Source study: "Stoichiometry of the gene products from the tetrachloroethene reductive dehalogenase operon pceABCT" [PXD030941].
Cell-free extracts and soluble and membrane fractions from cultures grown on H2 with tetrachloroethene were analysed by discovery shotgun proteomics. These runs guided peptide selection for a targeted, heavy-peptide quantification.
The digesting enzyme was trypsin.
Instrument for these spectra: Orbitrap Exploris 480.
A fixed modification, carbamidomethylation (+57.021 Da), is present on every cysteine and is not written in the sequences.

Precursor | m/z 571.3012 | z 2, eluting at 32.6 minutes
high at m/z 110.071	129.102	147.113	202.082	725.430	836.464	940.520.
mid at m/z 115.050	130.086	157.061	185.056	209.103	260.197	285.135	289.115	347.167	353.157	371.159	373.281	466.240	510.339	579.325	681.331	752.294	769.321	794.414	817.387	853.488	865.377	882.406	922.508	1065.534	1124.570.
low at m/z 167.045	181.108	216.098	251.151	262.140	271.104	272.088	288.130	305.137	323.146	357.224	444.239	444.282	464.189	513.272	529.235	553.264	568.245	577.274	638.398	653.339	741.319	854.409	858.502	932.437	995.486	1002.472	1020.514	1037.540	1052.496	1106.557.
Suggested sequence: SNSQSQHLIK
Probability correct: 0.99
Mods: none
Elemental formula: C47H80N16O17
Calculated monoisotopic mass: 1140.5887 Da
Mass error: -0.8 ppm
Bond coverage: 8 of 9
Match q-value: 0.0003
Measured neutral mass: 1140.588 Da
Peak annotations: 147.113 -> y1 +K | 260.197 -> y2 +I | 373.281 -> y3 +L | 510.339 -> y4 +H | 638.398 -> y5 +Q | 725.430 -> y6 +S | 853.488 -> y7 +Q | 940.520 -> y8 +S | 202.082 -> b2 +SN | 289.115 -> b3 +S | 769.321 -> b7 | 882.406 -> b8 +L | 995.486 -> b9 +I | 129.102 -> y1-H2O | 130.086 -> y1-NH3 | 836.464 -> y7-NH3 | 922.508 -> y8-H2O | 1037.540 -> y9-NH3 | 185.056 -> b2-NH3 | 271.104 -> b3-H2O | 272.088 -> b3-NH3 | 752.294 -> b7-NH3 | 865.377 -> b8-NH3 | 854.409 -> a8 | 216.098 -> internal SQ | 251.151 -> internal HL | 353.157 -> internal SQH | 466.240 -> internal SQHL | 110.071 -> H immonium